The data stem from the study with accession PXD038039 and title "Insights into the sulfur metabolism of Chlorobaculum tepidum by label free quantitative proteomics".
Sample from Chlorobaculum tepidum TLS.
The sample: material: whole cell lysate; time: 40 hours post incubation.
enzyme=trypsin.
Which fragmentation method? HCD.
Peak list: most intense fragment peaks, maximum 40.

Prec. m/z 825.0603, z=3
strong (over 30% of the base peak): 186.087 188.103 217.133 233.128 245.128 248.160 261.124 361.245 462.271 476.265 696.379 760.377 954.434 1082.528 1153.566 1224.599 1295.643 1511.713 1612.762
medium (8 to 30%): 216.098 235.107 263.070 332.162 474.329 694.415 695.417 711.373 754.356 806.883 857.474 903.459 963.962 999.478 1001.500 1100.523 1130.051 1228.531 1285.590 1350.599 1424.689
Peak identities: 476.265 -> y4, 754.356 -> y6 +YD, 954.434 -> y8 +EA, 1082.528 -> y9 +K, 1153.566 -> y10 +A, 1224.599 -> y11 +A, 1295.643 -> y12 +A, 1424.689 -> y13 +E, 1511.713 -> y14 +S, 1612.762 -> y15 +T, 806.883 -> y15++, 963.962 -> y18++ +SQV, 999.478 -> y19++ +A, 216.098 -> b2 +NT, 760.377 -> b15++, 188.103 -> a2, 233.128 -> int(PY-CO), 235.107 -> int(YA), 261.124 -> int(PY), 332.162 -> int(PYA)
Peptide candidates: {"NTPYASQVTSEAAAKEAYDLGMR": "99%"}
Mass error: -0.0 ppm
Share of listed intensity explained: 53%
Cleavages seen: 13 of 22
Protein: Small ribosomal subunit protein uS11 (rpsK, Q8KAJ6)
Taxon: Chlorobaculum tepidum
Order not fixed by the main ion series: N1-T2, P3-Y4, S6-V8, E16-A17, Y18-D19, L20-R23
Probably co-isolated: GQLDM[+15.9949]DDYGYILTK, 2+, precursor 824.38. Ions: 186.087 -> b2, 248.160 -> y2, 361.245 -> y3, 474.329 -> y4, 694.415 -> y6, 857.474 -> y7